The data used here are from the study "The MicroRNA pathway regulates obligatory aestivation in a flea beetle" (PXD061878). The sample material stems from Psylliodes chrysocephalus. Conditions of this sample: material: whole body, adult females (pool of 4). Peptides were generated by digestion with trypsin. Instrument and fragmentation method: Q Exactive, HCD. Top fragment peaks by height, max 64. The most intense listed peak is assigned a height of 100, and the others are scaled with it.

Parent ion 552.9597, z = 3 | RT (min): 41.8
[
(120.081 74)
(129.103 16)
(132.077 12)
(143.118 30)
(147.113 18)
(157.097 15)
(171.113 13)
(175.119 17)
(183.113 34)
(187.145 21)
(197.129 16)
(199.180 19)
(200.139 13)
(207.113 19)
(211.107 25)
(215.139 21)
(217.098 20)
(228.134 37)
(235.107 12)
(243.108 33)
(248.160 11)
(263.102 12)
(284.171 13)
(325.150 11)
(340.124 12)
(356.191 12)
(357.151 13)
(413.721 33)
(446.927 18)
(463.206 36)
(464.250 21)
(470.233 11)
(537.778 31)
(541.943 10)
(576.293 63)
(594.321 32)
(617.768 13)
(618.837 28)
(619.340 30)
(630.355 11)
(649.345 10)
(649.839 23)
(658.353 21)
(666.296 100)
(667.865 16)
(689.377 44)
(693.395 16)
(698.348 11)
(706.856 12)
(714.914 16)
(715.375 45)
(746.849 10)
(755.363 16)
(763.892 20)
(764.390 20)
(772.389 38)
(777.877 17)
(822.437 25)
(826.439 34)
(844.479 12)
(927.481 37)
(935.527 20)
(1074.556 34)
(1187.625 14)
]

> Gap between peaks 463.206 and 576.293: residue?
The difference is 113.087, which corresponds to leucine or isoleucine (L/I), residue mass 113.084.

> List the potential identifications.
{"LNNQLFTHIIC(cam)QR": 0.99}

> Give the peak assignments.
y1+ at 175.119, y3+ at 463.206, y4+ at 576.293, y5+ at 689.377, y6+ at 826.439, y6++ at 413.721, y7+ at 927.481, y7++ at 464.250, y8+ at 1074.556, y8++ at 537.778, y9+ at 1187.625, y9++ at 594.321, y10++ at 658.353, y11++ at 715.375, y12++ at 772.389, b2+ at 228.134, b4+ at 470.233, y10-H2O++ at 649.345, y10-NH3++ at 649.839, y11-NH3++ at 706.856, y12-NH3++ at 763.892, b2-NH3+ at 211.107, b3-NH3+ at 325.150, a2+ at 200.139, int. NQ at 243.108, int. NQL at 356.191, int. NNQ at 357.151, immonium F at 120.081, y12-NH3++ M+1 at 764.390